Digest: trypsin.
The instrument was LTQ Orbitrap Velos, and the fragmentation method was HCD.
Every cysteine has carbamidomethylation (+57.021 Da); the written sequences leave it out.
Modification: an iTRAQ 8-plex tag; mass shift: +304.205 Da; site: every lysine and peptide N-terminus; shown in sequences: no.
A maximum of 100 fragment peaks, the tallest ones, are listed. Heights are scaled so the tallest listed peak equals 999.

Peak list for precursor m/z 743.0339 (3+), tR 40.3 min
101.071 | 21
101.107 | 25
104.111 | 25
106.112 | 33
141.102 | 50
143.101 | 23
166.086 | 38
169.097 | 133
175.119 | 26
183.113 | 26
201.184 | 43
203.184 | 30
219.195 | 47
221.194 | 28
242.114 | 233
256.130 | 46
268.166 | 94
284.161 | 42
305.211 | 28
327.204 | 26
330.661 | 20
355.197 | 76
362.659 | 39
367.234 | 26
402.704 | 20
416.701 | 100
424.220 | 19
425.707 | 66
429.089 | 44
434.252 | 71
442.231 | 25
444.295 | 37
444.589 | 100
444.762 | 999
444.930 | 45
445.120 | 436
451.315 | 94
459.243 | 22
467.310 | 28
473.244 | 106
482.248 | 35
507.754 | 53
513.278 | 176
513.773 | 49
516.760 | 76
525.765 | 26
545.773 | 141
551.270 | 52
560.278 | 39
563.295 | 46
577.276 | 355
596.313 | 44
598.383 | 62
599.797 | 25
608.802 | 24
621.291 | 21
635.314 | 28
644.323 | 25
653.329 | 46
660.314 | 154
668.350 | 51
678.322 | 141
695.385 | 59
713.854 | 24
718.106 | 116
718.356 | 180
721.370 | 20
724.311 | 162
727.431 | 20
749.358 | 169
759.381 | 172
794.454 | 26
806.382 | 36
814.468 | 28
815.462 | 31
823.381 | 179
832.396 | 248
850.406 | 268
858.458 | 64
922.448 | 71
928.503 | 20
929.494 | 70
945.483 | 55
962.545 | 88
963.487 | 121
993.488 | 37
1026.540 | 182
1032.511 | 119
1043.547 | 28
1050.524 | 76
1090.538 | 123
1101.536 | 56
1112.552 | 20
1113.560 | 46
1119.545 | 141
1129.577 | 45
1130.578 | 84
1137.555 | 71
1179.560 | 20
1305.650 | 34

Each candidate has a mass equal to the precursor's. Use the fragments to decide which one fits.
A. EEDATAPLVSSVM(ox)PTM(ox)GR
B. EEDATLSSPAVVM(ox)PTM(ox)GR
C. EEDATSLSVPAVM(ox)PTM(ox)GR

B; EEDATLSSPAVVM(ox)PTM(ox)GR. Matched b and y fragment ions: 10 for A, 18 for B and 14 for C.

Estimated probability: 0.99
Ions assigned: 577.276: y5, 850.406: b5, 832.396: b5-H2O, 1026.540: y10-CH4SO, 823.381: y7, 513.278: y5-CH4SO, 759.381: y7-CH4SO, 749.358: b4, 724.311: y6, 660.314: b3-H2O, 545.773: y10^2+, 678.322: b3, 1119.545: b8-H2O, 1090.538: y10, 963.487: b6, 1032.511: b7-H2O, 268.166: PAV internal, 1050.524: b7, 355.197: SPAV internal, 434.252: b1, 1137.555: b8, 922.448: y8, 929.494: y9-CH4SO, 858.458: y8-CH4SO, 945.483: b6-H2O, 513.773: y10-CH4SO^2+, 1113.560: y11-CH4SO, 256.130: SPA internal, 563.295: b2, 362.659: y6^2+, 993.488: y9, 1305.650: b10, 305.211: whole tag, 175.119: y1, 367.234: PAVV internal, 330.661: y6-CH4SO^2+, 721.370: a4